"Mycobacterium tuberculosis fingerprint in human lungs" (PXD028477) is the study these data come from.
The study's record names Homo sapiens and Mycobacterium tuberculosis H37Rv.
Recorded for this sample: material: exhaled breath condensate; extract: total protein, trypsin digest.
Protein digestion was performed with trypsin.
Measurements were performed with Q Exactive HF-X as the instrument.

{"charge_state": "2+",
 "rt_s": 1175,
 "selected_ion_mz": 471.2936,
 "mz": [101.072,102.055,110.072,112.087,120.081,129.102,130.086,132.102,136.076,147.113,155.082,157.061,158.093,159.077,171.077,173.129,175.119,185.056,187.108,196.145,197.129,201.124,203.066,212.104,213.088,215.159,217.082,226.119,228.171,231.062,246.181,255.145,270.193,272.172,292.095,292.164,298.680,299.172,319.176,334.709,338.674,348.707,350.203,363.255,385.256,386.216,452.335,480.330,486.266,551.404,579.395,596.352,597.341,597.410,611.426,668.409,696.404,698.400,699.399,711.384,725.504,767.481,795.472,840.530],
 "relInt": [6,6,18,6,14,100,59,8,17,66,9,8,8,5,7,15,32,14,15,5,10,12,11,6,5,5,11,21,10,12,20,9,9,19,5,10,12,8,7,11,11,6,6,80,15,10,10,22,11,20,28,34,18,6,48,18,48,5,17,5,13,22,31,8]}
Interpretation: TDIRPIVK
Certainty: 99%
Calculated mass: 940.5706 Da
Mass error: +2.2 ppm
Cleavages seen: 6 of 7
Order taken from the database: I3-R4
Interpreted peaks: 112.087 immonium R-17, 129.102 y1-18, 130.086 y1-17, 147.113 y1, 217.082 b2, 228.171 y2-18, 246.181 y2, 292.164 b5^2, 348.707 b6^2, 363.255 y6^2, 480.330 internal-IRPI, 486.266 b4, 668.409 a6, 696.404 b6, 725.504 y6, 767.481 a7, 795.472 b7, 840.530 y7